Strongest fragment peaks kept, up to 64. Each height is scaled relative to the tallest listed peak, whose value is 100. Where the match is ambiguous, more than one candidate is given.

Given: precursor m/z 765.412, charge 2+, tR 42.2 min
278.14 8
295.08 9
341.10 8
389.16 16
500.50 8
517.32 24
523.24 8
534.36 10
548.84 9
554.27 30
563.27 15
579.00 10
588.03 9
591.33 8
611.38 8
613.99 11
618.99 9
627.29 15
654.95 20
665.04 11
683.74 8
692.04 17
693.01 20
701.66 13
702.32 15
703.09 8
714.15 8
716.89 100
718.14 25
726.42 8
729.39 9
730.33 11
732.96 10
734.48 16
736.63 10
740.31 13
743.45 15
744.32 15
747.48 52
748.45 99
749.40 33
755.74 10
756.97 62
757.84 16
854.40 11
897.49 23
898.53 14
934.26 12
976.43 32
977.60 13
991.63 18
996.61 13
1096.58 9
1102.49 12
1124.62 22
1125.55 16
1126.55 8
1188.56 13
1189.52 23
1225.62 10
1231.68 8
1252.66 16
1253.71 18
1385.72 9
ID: (cam)-RKPDTIEVQQMK [about even]; or RK(cam)PDTIEVQQMK [less likely]
The doubt is over which residue is modified.
Fragment annotation under the best match: y2 at 278.14, y3-NH3 at 389.16, y4 at 534.36, b4 at 554.27, a5 at 627.29, b7 at 897.49, b7 M+1 at 898.53, y8 at 976.43, y8 M+1 at 977.60, b8 at 996.61, a9 at 1096.58, b9 at 1124.62, b9 M+1 at 1125.55, y10 at 1188.56, b10 at 1252.66

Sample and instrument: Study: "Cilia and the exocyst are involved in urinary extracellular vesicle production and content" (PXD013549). Sample origin: Canis lupus familiaris. The sample: strain: MDCK; material: extracellular vesicles from conditioned medium; medium: MEM with 5% exosome-depleted FBS; extract: ultracentrifugation pellet, tryptic digest. Proteolytic enzyme: trypsin. Spectra from LTQ Orbitrap Elite. The fragment scans are low resolution (about ±0.5 m/z).